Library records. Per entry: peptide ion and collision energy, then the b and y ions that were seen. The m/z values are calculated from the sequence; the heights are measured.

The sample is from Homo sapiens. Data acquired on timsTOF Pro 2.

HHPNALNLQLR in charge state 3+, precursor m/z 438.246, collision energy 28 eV
mz 208.634 I 7 assignment y3++
mz 486.221 I 47 assignment b4+
mz 529.346 I 84 assignment y4+
mz 557.258 I 66 assignment b5+
mz 643.389 I 100 assignment y5+
mz 756.473 I 80 assignment y6+
mz 1038.605 I 57 assignment y9+

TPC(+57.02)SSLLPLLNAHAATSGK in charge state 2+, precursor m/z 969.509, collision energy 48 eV
mz 291.166 I 27 assignment y3+
mz 359.138 I 23 assignment b3+
mz 392.214 I 21 assignment y4+
mz 446.170 I 39 assignment b4+
mz 463.251 I 57 assignment y5+
mz 533.202 I 22 assignment b5+
mz 534.288 I 21 assignment y6+
mz 646.286 I 36 assignment b6+
mz 671.347 I 19 assignment y7+
mz 742.384 I 30 assignment y8+
mz 759.371 I 29 assignment b7+
mz 856.423 I 34 assignment b8+
mz 856.427 I 28 assignment y9+
mz 969.507 I 100 assignment b9+
mz 969.511 I 90 assignment y10+
mz 1082.591 I 47 assignment b10+
mz 1082.595 I 31 assignment y11+
mz 1179.648 I 84 assignment y12+
mz 1196.634 I 3 assignment b11+
mz 1267.672 I 21 assignment b12+
mz 1292.732 I 20 assignment y13+
mz 1404.730 I 13 assignment b13+
mz 1546.805 I 13 assignment b15+
mz 1579.880 I 22 assignment y16+

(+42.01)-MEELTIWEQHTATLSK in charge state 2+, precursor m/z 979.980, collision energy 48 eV
mz 234.145 I 44 assignment y2+
mz 303.101 I 48 assignment b2+
mz 432.144 I 39 assignment b3+
mz 448.277 I 28 assignment y4+
mz 519.314 I 75 assignment y5+
mz 545.228 I 28 assignment b4+
mz 620.361 I 34 assignment y6+
mz 646.275 I 100 assignment b5+
mz 757.420 I 27 assignment y7+
mz 759.359 I 5 assignment b6+
mz 885.479 I 34 assignment y8+
mz 945.439 I 54 assignment b7+
mz 1014.521 I 46 assignment y9+
mz 1200.601 I 33 assignment y10+
mz 1313.685 I 71 assignment y11+
mz 1414.733 I 29 assignment y12+
mz 1527.817 I 13 assignment y13+

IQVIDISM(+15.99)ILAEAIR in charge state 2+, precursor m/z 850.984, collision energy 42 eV
mz 242.150 I 89 assignment b2+
mz 341.218 I 72 assignment b3+
mz 359.240 I 58 assignment y3+
mz 454.302 I 17 assignment b4+
mz 488.283 I 40 assignment y4+
mz 559.320 I 60 assignment y5+
mz 569.329 I 53 assignment b5+
mz 672.404 I 58 assignment y6+
mz 682.413 I 100 assignment b6+
mz 769.445 I 55 assignment b7+
mz 785.488 I 65 assignment y7+
mz 916.481 I 15 assignment b8+
mz 932.523 I 62 assignment y8+
mz 1019.555 I 45 assignment y9+
mz 1029.565 I 57 assignment b9+
mz 1132.639 I 70 assignment y10+
mz 1142.649 I 56 assignment b10+
mz 1247.666 I 46 assignment y11+
mz 1342.729 I 45 assignment b12+
mz 1360.750 I 57 assignment y12+
mz 1459.819 I 85 assignment y13+

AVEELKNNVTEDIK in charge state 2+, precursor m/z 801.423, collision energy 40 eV
mz 260.197 I 100 assignment y2+
mz 429.198 I 38 assignment b4+
mz 504.266 I 61 assignment y4+
mz 542.282 I 44 assignment b5+
mz 605.314 I 37 assignment y5+
mz 670.377 I 51 assignment b6+
mz 704.383 I 31 assignment y6+
mz 784.420 I 32 assignment b7+
mz 818.425 I 32 assignment y7+
mz 932.468 I 32 assignment y8+
mz 997.531 I 40 assignment b9+
mz 1060.563 I 40 assignment y9+
mz 1098.579 I 34 assignment b10+
mz 1227.622 I 35 assignment b11+
mz 1302.690 I 38 assignment y11+
mz 1342.649 I 24 assignment b12+
mz 1455.733 I 21 assignment b13+